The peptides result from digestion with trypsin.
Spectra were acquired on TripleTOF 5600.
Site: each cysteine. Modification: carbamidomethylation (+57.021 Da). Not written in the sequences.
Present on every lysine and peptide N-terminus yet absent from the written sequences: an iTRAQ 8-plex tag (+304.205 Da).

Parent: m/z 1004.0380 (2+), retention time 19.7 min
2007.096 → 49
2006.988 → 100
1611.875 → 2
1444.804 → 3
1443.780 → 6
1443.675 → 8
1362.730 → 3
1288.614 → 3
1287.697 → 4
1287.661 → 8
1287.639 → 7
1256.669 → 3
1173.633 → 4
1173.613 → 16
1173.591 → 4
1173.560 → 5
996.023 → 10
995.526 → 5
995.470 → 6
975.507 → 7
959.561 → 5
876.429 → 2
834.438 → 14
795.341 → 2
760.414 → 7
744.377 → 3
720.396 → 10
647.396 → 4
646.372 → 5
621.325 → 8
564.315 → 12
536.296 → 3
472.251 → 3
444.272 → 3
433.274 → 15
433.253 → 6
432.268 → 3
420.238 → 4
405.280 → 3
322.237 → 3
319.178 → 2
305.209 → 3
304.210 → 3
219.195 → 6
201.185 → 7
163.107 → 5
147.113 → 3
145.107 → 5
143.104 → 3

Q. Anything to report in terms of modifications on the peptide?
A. No, none to report.

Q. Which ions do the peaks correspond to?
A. 405.28 -> a1, 433.27 -> b1, 564.32 -> b2, 621.33 -> b3, 646.37 -> y5, 720.40 -> b4, 760.41 -> y6, 834.44 -> b5, 975.51 -> y8, 995.53 -> p-NH3(2+), 996.02 -> p-NH3(2+) 13C, 1173.59 -> y10, 1287.64 -> y11

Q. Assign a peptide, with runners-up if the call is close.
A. QMGVNPTSQNPNLFR (prob. 99%)

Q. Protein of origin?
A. AP-4 complex subunit epsilon (Ahy_Scaffold1g107287, A0A444WV44), residues 955 to 969.

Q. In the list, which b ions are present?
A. b1, b2, b3, b4 and b5.